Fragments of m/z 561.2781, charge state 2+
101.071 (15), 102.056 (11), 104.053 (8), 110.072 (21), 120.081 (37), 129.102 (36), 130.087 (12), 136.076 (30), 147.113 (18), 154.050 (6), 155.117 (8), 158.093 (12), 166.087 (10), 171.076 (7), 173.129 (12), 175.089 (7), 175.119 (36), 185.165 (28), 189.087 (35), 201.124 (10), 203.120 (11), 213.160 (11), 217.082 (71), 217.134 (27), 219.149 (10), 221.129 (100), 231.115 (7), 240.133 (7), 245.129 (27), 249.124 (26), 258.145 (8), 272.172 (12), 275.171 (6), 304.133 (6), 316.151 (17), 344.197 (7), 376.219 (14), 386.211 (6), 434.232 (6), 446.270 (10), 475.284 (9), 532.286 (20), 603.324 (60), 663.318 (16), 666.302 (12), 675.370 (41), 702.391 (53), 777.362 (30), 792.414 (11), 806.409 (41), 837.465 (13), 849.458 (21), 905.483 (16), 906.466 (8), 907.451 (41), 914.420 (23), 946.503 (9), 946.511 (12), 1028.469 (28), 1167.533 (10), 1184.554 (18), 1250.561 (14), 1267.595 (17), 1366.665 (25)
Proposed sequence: SEVMAEVTQK
Reliability: almost certain
Mass error: -1.6 ppm
Protein's organism: Trypanosoma brucei
Observed mass: 1120.542 Da
Order not shown by the fragments: S1-E2, A5-E6
Peak annotations: immonium Q 101.071, immonium E 102.056, immonium M 104.053, y1-18 129.102, y1-17 130.087, y1 147.113, a2 189.087, b2 217.082, y2-17 258.145, y2 275.171, b3 316.151, y3 376.219, y4 475.284, y6 675.370, y7 806.409, y8 905.483

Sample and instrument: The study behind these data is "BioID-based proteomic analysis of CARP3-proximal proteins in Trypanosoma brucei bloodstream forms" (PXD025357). Organism(s): Trypanosoma brucei. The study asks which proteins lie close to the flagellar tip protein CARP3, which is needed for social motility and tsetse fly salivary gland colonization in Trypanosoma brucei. The peptides come from proteins digested with trypsin. Mass spectrometer: Q Exactive. Where isotope peaks gave a fragment's charge, it was converted to its singly charged m/z.